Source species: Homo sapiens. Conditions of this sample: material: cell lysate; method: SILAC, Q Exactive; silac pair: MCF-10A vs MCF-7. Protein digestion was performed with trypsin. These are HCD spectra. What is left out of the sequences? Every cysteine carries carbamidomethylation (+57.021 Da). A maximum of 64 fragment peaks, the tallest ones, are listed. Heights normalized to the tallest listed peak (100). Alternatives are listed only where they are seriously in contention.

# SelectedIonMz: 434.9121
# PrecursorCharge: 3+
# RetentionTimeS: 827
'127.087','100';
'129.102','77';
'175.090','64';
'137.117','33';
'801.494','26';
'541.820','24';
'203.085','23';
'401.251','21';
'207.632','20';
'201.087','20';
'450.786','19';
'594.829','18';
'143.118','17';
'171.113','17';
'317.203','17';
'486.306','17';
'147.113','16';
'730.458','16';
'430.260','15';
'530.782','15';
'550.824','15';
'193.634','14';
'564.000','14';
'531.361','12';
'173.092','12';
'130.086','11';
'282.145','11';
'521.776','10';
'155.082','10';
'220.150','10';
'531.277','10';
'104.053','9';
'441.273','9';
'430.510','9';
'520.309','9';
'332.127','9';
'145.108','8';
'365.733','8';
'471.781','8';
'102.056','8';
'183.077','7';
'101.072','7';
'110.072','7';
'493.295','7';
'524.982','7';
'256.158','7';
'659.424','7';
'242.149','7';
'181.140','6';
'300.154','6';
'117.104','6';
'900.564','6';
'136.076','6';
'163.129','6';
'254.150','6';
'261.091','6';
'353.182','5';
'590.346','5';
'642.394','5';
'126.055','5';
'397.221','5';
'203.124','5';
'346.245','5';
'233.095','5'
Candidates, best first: {"AMEAVAAQGKAKK": "high"}
Modifications: none
Formula: C55H99N17O17S
Calculated monoisotopic mass: 1301.7126 Da
Explained intensity: 46%
Backbone bonds with an ion: 9 of 12
Neutral mass: 1301.714 Da
Order not fixed by the main ion series: A1-M2, G9-K10, A11-K12
Labelled peaks: 129.102 [y1-H2O]; 175.090 [a2]; 801.494 [y8]; 541.820 [y11-H2O^2]; 203.085 [b2]; 401.251 [y8^2]; 450.786 [y9^2]; 486.306 [y10^2]; 147.113 [y1]; 730.458 [y7]; 550.824 [y11^2]; 531.361 [y5]; 130.086 [y1-NH3]; 282.145 [int. EAV-H2O]; 104.053 [immonium M]; 332.127 [b3]; 365.733 [y7^2]; 102.056 [immonium E]; 101.072 [immonium Q]; 659.424 [y6]; 242.149 [int. AVA]; 300.154 [int. EAV]; 900.564 [y9]; 642.394 [y6-NH3]; 346.245 [y3]